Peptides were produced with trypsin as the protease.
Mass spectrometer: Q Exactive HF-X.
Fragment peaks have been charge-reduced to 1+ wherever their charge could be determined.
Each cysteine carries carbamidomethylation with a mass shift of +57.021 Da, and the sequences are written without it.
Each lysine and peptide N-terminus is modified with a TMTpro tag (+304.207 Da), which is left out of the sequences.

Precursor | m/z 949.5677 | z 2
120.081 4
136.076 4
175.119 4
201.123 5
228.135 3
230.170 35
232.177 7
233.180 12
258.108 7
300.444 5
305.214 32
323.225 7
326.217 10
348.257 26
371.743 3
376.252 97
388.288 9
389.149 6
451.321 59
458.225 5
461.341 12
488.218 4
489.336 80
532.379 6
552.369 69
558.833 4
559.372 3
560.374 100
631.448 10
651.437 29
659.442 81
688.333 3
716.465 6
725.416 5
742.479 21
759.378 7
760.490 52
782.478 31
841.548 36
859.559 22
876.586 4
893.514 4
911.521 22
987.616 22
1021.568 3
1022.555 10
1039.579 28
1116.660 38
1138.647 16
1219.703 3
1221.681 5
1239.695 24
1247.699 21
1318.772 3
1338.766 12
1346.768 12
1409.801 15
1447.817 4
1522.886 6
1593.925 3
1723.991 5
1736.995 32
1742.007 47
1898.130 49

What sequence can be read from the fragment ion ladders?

At charge 2+, a precursor m/z of 949.5677 gives a neutral mass of 1897.121 Da.

The y-ion series, read from the C-terminus, with a start of 19.018 (water plus a proton):
y1 451.321: +432.303 = K(+304.21)
y2 552.369: +101.048 = T
y3 651.437: +99.068 = V
y4 782.478: +131.041 = M
y5 911.521: +129.043 = E
y6 1039.579: +128.058 = Q
y7 1138.647: +99.068 = V
y8 1239.695: +101.048 = T
y9 1338.766: +99.071 = V
y10 1409.801: +71.035 = A
y11 1522.886: +113.085 = L/I
How far from the last y ion to MH+? 375.24 = A with the terminal +304.21

b ladder (N-terminus first), start = proton (1.007):
b1 376.252: +375.245 = A with the terminal +304.21
b2 489.336: +113.084 = L/I
b3 560.374: +71.038 = A
b4 659.442: +99.068 = V
b5 760.490: +101.048 = T
b6 859.559: +99.069 = V
b7 987.616: +128.057 = Q
b8 1116.660: +129.044 = E
b9 1247.699: +131.039 = M
b10 1346.768: +99.069 = V
b11 1447.817: +101.049 = T
Subtracting water and the last b ion from MH+: 432.30 = K(+304.21)

Spectrum assigned to AIAVTVQEMVTK (calc. 1897.120 Da). Note that the steps do not separate L from I.

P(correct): 0.99
Explained peaks:
- b3, 560.37
- b1, 376.25
- b4, 659.44
- b2, 489.34
- y2, 552.37
- y1, 451.32
- b5, 760.49
- precursor, 1898.13
- b8, 1116.66
- b6-18, 841.55
- intact tag, 305.21
- y4, 782.48
- y3, 651.44
- y6, 1039.58
- a1, 348.26
- y8, 1239.70
- y5, 911.52
- b7, 987.62
- b6, 859.56
- b9, 1247.70
- b5-18, 742.48
- y7, 1138.65
- y10, 1409.80
- b10, 1346.77
- a2, 461.34
- y9, 1338.77
- a4, 631.45
- y6-17, 1022.56
- int QE, 258.11
- int QEM, 389.15
- a3, 532.38
- y11, 1522.89
- int TVQE, 458.23
- int VT, 201.12
- y8-18, 1221.68
- y5-18, 893.51
- int VQEM, 488.22
- b11, 1447.82
- a9, 1219.70
- int VQ, 228.14
- y6-18, 1021.57
- a10, 1318.77